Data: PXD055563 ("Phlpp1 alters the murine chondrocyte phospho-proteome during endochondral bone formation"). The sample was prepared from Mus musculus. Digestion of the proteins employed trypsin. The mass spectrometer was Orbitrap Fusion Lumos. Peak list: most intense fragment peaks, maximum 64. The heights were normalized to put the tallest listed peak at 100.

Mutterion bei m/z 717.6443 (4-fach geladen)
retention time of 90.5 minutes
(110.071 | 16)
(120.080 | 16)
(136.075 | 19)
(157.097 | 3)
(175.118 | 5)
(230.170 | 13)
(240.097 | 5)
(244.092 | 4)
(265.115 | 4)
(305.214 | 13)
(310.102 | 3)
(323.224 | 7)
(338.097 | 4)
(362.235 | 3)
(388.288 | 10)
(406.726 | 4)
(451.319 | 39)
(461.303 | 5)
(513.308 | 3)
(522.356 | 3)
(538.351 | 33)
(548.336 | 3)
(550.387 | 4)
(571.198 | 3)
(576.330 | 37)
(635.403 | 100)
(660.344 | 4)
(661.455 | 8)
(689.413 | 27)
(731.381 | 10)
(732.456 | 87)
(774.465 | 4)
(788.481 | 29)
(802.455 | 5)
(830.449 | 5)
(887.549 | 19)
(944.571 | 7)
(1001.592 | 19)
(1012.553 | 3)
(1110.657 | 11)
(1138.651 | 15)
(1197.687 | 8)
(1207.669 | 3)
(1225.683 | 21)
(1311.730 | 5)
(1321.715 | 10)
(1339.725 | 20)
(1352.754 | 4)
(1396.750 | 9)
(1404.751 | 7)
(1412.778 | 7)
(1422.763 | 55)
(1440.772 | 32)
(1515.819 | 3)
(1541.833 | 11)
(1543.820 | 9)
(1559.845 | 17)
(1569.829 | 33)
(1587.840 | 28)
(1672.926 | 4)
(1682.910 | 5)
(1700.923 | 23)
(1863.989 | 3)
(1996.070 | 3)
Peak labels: 451.319 = y1 +K(tmtpro), 538.351 = y2 +S, 635.403 = y3 +P, 732.456 = y4 +P, 362.235 = b1 +(tmtpro)-G, 461.303 = b2 +V, 576.330 = b3 +D, 689.413 = b4 +I, 788.481 = b5 +V, 887.549 = b6 +V, 944.571 = b7 +G, 1001.592 = b8 +G, 1138.651 = b9 +H, 1225.683 = b10 +S, 1339.725 = b11 +N, 1440.772 = b12 +T, 1587.840 = b13 +F, 1700.923 = b14 +L, 1863.989 = b15 +Y, 1207.669 = b10-H2O, 1321.715 = b11-H2O, 1422.763 = b12-H2O, 1569.829 = b13-H2O, 1682.910 = b14-H2O, 548.336 = a3, 1110.657 = a9, 1197.687 = a10, 1311.730 = a11, 1412.778 = a12, 1559.845 = a13, 1672.926 = a14, 157.097 = internal VG, 265.115 = internal YT, 110.071 = immonium H, 120.080 = immonium F, 136.075 = immonium Y, 305.214 = intact tag
Peptide: (tmtpro)-GVDIVVGGHSNTFLYTGNPPSK(tmtpro) (near certain, 99%)
Formula: C117[13C]14H205N29[15N]4O38; Calculated monoisotopic mass: 2866.5474 Da; Precursor mass error: +0.2 ppm; Intensity explained: 84%; Cleavages seen: 19 of 21; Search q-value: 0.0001